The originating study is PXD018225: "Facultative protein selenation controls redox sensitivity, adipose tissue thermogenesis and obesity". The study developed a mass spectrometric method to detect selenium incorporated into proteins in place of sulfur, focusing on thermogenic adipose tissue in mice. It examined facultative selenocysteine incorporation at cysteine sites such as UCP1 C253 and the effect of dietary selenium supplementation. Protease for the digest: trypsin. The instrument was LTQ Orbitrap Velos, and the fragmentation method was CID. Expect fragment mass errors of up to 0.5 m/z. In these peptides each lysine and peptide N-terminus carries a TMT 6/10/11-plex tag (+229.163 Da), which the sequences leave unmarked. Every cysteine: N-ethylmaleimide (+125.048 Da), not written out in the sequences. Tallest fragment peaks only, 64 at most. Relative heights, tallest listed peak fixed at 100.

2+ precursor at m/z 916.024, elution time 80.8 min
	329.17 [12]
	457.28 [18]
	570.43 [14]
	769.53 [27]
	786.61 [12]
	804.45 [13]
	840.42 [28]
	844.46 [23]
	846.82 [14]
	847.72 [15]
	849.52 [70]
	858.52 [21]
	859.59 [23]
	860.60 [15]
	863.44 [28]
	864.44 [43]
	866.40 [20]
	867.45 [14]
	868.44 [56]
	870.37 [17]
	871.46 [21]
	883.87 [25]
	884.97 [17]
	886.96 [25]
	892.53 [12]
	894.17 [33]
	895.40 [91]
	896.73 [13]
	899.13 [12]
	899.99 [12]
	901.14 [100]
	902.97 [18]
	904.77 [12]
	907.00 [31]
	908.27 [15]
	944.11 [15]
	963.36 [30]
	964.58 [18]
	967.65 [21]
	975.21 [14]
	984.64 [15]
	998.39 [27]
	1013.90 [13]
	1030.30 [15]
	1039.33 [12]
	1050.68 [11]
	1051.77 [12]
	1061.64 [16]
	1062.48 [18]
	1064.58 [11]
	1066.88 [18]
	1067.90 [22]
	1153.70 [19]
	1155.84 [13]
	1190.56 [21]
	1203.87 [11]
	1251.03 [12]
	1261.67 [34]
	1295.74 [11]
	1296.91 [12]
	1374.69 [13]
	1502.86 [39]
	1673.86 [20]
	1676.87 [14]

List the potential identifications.
  VQIAQVVGESTAMLR [confident]

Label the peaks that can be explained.
b1 329.17
b2 457.28
b3 570.43
b5 769.53
y8 864.44
b6 868.44
precursor-H2O++ 907.00
y9 963.36
b7 967.65
y10 1062.48
b9 1153.70
y11 1190.56
y12 1261.67
y13 1374.69
y14 1502.86

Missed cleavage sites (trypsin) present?
Missed sites: 0.

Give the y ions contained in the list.
y8, y9, y10, y11, y12, y13 and y14.

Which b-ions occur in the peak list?
b1, b2, b3, b5, b6, b7 and b9.

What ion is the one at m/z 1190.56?
What appears at m/z 1190.56 is y11, namely the last 11 residues (QVVGESTAMLR), charge 1+.